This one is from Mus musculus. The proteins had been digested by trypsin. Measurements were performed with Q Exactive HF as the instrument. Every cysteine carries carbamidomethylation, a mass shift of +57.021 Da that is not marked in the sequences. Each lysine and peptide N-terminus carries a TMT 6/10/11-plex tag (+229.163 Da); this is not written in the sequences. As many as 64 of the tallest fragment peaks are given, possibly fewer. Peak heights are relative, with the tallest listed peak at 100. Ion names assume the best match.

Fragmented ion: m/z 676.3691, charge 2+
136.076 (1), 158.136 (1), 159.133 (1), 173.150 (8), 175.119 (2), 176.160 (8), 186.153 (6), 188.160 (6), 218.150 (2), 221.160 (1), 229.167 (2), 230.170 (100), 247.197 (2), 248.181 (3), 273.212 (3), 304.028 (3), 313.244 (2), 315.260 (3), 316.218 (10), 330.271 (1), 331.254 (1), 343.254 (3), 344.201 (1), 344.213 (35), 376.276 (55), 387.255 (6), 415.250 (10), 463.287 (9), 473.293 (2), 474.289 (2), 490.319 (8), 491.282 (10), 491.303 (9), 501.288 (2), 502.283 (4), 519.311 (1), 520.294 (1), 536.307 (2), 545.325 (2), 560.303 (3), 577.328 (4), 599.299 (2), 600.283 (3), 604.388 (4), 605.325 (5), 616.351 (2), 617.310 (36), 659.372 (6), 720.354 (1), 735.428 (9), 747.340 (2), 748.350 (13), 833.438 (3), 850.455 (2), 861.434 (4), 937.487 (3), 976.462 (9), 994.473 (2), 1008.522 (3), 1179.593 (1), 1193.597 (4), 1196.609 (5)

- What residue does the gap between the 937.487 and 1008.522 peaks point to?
  Peak-to-peak difference 71.035; matches alanine (A), residue mass 71.037.

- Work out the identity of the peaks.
  intact tag (230.170), a1 (316.218), b1 (344.213), y1 (376.276), a2 (387.255), b2 (415.250), y2-H2O (473.293), a3 (474.289), y2 (491.303), b3 (502.283), b4-H2O (599.299), b4-NH3 (600.283), y3 (604.388), b4 (617.310), a5 (720.354), y4 (735.428), b5 (748.350), a6 (833.438), y5 (850.455), b6 (861.434), y6 (937.487), b7 (976.462), y7 (1008.522)

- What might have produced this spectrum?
  NASDMIDK (prob. 0.99)

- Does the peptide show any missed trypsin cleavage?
  No missed cleavages.

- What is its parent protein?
  ATP synthase F(1) complex subunit gamma, mitochondrial (Atp5f1c, Q91VR2), residues 263 to 270.